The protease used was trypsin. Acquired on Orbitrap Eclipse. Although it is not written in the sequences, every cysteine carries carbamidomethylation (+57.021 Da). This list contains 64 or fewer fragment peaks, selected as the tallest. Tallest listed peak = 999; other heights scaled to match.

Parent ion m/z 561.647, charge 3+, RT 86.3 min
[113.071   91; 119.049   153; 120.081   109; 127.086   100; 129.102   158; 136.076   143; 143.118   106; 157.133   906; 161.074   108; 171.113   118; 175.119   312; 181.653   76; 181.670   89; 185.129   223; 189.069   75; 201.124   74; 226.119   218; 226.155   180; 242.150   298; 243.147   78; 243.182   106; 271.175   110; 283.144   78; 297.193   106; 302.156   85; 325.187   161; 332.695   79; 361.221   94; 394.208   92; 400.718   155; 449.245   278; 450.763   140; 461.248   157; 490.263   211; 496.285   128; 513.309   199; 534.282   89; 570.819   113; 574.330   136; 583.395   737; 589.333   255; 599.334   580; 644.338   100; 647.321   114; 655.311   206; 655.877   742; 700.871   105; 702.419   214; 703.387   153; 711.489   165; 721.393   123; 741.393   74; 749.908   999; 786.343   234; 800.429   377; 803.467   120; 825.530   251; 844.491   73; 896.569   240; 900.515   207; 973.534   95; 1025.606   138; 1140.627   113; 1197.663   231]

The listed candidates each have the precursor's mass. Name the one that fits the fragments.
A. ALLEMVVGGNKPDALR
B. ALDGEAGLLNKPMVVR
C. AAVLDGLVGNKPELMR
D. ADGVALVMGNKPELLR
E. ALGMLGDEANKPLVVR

Best fit: E

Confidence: 99%
Ions assigned: {"175.119": "y1", "583.395": "y5", "711.489": "y6", "825.530": "y7", "896.569": "y8", "1025.606": "y9", "513.309": "y9++", "1140.627": "y10", "570.819": "y10++", "1197.663": "y11", "599.334": "y11++", "655.877": "y12++", "721.393": "y13++", "749.908": "y14++", "185.129": "b2", "242.150": "b3", "741.393": "y14-NH3++", "157.133": "a2", "143.118": "LG-CO internal", "161.074": "GM-CO internal", "171.113": "LG internal", "189.069": "GM internal", "226.155": "KP internal", "243.147": "NK internal", "302.156": "LGM internal"}
Likely co-fragmented peptide: MLWHAM[Oxidation]PPELNTAR (3+, m/z 561.61): y4 461.248, y5 574.330, b6 786.343, y7 800.429